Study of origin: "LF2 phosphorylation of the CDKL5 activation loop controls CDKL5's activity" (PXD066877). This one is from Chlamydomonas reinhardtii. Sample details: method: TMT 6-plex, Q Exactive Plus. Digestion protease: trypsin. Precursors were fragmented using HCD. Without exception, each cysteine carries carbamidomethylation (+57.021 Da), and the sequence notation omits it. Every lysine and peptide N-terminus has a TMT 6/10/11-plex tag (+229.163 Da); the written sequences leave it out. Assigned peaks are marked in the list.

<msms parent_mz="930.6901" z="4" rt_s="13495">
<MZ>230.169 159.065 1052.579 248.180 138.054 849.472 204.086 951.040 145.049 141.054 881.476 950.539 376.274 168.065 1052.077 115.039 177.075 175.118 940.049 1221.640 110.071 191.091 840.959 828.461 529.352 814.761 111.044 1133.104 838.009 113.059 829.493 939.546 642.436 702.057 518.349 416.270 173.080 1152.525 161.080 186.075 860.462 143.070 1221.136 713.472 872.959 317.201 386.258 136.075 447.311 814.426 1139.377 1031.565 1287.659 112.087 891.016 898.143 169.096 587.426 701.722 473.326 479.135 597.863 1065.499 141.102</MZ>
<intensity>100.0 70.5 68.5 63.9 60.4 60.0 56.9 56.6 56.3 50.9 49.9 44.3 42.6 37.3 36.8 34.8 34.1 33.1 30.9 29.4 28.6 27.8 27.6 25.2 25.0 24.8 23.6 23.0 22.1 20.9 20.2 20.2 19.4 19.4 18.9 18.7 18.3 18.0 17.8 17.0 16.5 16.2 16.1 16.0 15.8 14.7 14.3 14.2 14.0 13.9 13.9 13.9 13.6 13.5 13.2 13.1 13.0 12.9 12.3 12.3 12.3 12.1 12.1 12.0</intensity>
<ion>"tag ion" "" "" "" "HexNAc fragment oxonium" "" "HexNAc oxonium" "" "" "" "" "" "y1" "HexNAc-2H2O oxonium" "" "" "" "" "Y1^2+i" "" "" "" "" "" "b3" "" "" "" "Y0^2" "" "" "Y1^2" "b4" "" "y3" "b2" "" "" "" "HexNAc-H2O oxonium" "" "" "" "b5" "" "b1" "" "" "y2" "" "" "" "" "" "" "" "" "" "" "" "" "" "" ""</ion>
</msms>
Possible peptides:
  SVIIAAANSTAAK, glycosylated (about 2044 Da of glycan, composition uncertain), taking the precursor as the M+1 isotope peak: 90%